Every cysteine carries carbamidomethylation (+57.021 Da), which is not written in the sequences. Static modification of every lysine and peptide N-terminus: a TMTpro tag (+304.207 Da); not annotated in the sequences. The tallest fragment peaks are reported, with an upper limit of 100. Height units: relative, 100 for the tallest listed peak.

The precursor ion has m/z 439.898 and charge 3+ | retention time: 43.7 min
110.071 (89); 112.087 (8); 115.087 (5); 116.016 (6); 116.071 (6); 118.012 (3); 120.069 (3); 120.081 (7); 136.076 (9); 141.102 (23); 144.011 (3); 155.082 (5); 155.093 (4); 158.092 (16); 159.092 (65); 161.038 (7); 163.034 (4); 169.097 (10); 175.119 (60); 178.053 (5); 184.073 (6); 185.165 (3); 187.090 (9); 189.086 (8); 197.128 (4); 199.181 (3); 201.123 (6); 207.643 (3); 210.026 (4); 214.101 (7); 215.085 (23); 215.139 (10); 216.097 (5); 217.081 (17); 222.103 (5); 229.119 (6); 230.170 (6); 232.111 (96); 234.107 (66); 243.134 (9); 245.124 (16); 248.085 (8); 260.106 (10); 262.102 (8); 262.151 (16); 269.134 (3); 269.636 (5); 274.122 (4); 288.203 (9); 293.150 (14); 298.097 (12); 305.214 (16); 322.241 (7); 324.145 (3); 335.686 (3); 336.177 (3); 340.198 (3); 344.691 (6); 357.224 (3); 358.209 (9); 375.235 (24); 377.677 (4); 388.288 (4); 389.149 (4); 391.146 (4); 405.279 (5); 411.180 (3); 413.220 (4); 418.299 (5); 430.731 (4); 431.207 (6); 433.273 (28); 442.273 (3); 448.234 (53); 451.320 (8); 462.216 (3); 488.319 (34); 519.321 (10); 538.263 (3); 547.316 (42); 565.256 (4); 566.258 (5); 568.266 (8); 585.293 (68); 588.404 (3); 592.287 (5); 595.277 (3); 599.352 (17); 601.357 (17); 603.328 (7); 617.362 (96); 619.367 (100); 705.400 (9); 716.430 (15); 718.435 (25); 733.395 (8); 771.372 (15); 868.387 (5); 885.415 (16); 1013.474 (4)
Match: QNWHCLR
Posterior probability: 0.99
PTMs: only the fixed ones
Molecular formula: C51[13C]7H89N17[15N]2O14S
Monoisotopic mass: 1316.6733 Da
Backbone bonds with an ion: 6 of 6
From protein: Serine/threonine-protein phosphatase 4 regulatory subunit 1 (Ppp4r1, Q8K2V1)
Taxon: Mus musculus
Observed mass: 1316.672 Da
Residues the ladder does not order: none
Marked peaks:
- y1, 175.119
- y2, 288.203
- y3, 448.234
- y4, 585.293
- y4^2+, 293.150
- y5, 771.372
- y6, 885.415
- b1, 433.273
- b2, 547.316
- b3, 733.395
- y1-17, 158.092
- y3-17, 431.207
- y4-17, 568.266
- y5-17^2+, 377.677
- y6-17, 868.387
- a1, 405.279
- a2, 519.321
- a3, 705.400
- internal HCL, 411.180
- imm H, 110.071
- imm R-17, 112.087
- imm W, 159.092
- tag ion, 305.214

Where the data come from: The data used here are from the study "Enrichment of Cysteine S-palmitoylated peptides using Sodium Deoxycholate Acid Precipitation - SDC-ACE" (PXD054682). The study covers Acyrthosiphon pisum and Mus musculus. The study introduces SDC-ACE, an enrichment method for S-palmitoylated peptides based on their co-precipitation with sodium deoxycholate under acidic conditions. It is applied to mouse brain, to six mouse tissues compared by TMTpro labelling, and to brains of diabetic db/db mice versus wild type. Recorded for this sample: material: tissue membrane protein fraction (pooled TMT mix of six tissues); tmt channels: kidney, heart, brain, liver, brown adipose tissue, white adipose tissue (2 replicates each), tissue mixture; extract: SDC-ACE enriched de-palmitoylated peptides; method: TMTpro labelling, high pH RP fractionation, Orbitrap Exploris 480, HCD; fraction: high pH fraction 05. The protease used was trypsin. Peptides were fragmented with HCD.